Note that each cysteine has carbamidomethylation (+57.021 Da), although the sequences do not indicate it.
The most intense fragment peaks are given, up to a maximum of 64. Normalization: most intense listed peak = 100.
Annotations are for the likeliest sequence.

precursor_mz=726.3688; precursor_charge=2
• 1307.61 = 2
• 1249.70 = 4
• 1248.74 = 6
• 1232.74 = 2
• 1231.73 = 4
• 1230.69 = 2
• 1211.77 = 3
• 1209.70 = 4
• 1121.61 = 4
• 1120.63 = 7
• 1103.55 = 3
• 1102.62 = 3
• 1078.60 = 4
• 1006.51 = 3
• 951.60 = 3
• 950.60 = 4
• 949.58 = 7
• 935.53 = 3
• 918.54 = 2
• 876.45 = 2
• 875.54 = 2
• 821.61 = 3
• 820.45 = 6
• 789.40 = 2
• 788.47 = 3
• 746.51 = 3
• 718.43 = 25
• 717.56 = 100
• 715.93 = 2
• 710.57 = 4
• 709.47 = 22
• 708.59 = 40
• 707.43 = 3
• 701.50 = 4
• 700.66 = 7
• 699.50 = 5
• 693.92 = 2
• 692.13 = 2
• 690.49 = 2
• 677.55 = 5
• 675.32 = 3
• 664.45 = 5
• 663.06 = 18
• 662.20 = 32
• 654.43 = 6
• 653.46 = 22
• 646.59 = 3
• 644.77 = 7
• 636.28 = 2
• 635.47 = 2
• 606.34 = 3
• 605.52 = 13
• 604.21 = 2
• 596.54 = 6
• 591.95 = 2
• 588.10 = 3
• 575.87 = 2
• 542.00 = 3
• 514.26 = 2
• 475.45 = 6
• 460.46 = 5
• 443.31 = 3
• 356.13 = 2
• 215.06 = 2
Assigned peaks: y4 (460.46); y6 +FG (664.45); y8 +ER (949.58); y9 +E (1078.60); y10 +M (1209.70); y10²⁺ (605.52); y11²⁺ +I (662.20); b6 (788.47); b7 +F (935.53); b9 +GQ (1120.63); b10 +K (1248.74); y4-NH3 (443.31); b7-NH3 (918.54); b9-H2O (1102.62); b10-H2O (1230.69); b10-NH3 (1231.73); precursor-H2O²⁺ (717.56); b6+i (789.40); y8+i (950.60); b9+i (1121.61); b10-NH3+i (1232.74); b10+i (1249.70)
Possible peptides:
1) EIMEERFGQKGK, 99%
Molecular formula: C62H102N18O20S
Calculated monoisotopic mass: 1450.7238 Da
Bonds covered: 9 of 11
Source protein: Methylcytosine dioxygenase TET2 (TET2, Q6N021)
Position in protein: 1162-1173
Protein's organism: Homo sapiens
Observed mass: 1450.723 Da
Order taken from the database: E5-R6, G11-K12

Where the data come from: Digest: trypsin. How were the spectra acquired? On LTQ Orbitrap Elite, using CID. Fragment m/z values are accurate only to about 0.5.